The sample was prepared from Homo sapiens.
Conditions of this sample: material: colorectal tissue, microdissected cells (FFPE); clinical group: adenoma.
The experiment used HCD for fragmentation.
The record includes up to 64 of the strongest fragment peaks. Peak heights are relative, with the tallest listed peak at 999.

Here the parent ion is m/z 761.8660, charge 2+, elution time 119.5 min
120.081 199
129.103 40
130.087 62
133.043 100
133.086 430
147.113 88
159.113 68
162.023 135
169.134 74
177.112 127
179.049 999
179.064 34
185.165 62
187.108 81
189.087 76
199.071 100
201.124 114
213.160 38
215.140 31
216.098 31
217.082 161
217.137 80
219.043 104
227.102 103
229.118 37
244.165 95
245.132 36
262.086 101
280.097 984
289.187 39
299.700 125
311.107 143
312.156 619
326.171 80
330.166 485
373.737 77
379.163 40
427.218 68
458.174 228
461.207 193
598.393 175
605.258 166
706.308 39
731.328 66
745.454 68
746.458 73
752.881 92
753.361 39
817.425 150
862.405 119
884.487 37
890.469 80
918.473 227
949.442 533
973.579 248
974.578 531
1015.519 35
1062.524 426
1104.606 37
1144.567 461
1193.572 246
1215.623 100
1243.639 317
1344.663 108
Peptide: DTLMISRTPEVTC[+57.0215] 99%
Modified residues: carbamidomethylation on C13
Molecular formula: C62H107N17O23S2
Monoisotopic mass: 1521.7167 Da
Mass error: +0.5 ppm
Cleavages seen: 11 of 12
Residues whose order the peaks leave open: D1-T2
What each peak is:
immonium C(cam): 133.043
y1: 179.049
a2: 189.087
b2-H2O: 199.071
int. IS: 201.124
int. TL: 215.140
b2: 217.082
int. LM-CO: 217.137
int. PE: 227.102
int. EV: 229.118
int. LM: 245.132
y2-H2O: 262.086
y2: 280.097
b3-H2O: 312.156
int. PEV: 326.171
b3: 330.166
y3: 379.163
int. TPEV: 427.218
b4: 461.207
y5: 605.258
y6: 706.308
b7: 817.425
y7: 862.405
b8: 918.473
y8: 949.442
b9: 1015.519
y9: 1062.524
b10: 1144.567
y10: 1193.572
b11: 1243.639